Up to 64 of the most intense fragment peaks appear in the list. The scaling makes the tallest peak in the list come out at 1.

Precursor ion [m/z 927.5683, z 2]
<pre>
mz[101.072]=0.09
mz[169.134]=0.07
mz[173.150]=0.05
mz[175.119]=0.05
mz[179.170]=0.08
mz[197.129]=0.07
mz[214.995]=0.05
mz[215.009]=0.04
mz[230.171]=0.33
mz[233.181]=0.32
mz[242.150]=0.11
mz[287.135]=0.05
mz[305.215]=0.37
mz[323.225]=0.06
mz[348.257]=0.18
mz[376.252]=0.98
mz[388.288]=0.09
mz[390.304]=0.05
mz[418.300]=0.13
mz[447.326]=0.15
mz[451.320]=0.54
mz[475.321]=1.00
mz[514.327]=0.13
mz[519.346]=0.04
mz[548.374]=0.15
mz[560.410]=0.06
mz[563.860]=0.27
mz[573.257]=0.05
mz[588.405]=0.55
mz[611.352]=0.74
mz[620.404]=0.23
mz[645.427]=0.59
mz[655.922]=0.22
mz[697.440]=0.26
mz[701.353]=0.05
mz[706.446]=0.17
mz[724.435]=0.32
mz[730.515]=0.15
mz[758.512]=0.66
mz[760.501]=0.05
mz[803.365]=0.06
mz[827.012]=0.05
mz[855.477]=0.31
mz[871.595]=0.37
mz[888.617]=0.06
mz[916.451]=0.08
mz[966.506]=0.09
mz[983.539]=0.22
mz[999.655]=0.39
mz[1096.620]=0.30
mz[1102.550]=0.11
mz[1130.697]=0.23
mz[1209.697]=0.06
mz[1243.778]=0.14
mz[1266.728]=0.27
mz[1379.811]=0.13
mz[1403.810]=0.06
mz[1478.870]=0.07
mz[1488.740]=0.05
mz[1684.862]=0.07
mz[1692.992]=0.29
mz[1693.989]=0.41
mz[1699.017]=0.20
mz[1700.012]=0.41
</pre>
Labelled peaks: 475.321 b2; 376.252 b1; 611.352 y2; 758.512 b5; 645.427 b4; 588.405 b3; 451.320 y1; 999.655 b7; 305.215 whole tag; 871.595 b6; 724.435 y3; 855.477 y4; 1096.620 y6; 1266.728 y8; 1130.697 b8; 983.539 y5; 348.257 a1; 447.326 a2; 730.515 a5; 1243.778 b9; 1379.811 y9; 242.150 internal-LQ; 101.072 imm. Q; 966.506 y5-NH3; 1478.870 y10; 560.410 a3; 1403.810 b10; 1209.697 y7
Suggested sequence: (tmtpro)-AVIGILQMIC(cam)K(tmtpro), probability 0.99
Elemental formula: C71[13C]14H150N16[15N]4O20S2 | Error: +5.0 ppm | Matched intensity: 65% | Bonds covered: 10 of 10 | From protein: DNA-directed RNA polymerase III subunit RPC1 (POLR3A, O14802) | Protein's organism: Homo sapiens | Neutral mass: 1853.122 Da | Residues whose order the peaks leave open: none

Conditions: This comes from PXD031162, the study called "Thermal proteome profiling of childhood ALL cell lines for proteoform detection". Origin (species): Homo sapiens. Experimental condition: material: cells; health: childhood B cell precursor acute lymphoblastic leukemia; extract: soluble protein after heat treatment; fraction: 56. The sample was digested using trypsin. Recorded with HCD fragmentation (instrument: Q Exactive HF).